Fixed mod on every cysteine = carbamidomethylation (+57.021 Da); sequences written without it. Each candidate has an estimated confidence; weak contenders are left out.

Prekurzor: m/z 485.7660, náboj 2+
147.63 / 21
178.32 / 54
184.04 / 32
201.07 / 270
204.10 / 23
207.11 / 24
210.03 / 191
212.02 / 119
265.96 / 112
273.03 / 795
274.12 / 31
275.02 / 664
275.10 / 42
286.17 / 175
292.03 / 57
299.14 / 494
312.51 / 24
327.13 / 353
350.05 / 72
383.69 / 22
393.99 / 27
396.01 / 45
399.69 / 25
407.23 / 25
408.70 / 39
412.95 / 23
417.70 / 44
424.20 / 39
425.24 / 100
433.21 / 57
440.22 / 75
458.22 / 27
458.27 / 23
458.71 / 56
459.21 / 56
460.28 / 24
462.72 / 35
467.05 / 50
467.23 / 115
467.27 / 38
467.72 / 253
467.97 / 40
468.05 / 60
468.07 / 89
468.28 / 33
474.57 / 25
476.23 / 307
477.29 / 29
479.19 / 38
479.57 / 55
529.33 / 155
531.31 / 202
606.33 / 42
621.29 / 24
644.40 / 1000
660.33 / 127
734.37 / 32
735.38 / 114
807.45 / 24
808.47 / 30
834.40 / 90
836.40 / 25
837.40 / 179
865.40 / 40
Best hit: YYLAEAIK (tentative) or YYIAEAIK (tentative)
Mass alone cannot separate the I and L versions.
Precursor neutral mass: 969.517 Da
Marked peaks under the best match:
299.14  a2
327.13  b2
440.22  b3
460.28  y4
531.31  y5
644.40  y6
807.45  y7

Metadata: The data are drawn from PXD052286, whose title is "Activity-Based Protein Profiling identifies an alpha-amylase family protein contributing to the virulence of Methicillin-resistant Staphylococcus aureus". The biological material was derived from Staphylococcus aureus. Conditions of this sample: strain: USA300 JE2; material: cells; medium: tryptic soy agar with 100 mM MgCl2; time: 24 h growth; extract: streptavidin enrichment of probe-labelled proteins. The protease here was trypsin. Acquisition: CID on LTQ Orbitrap.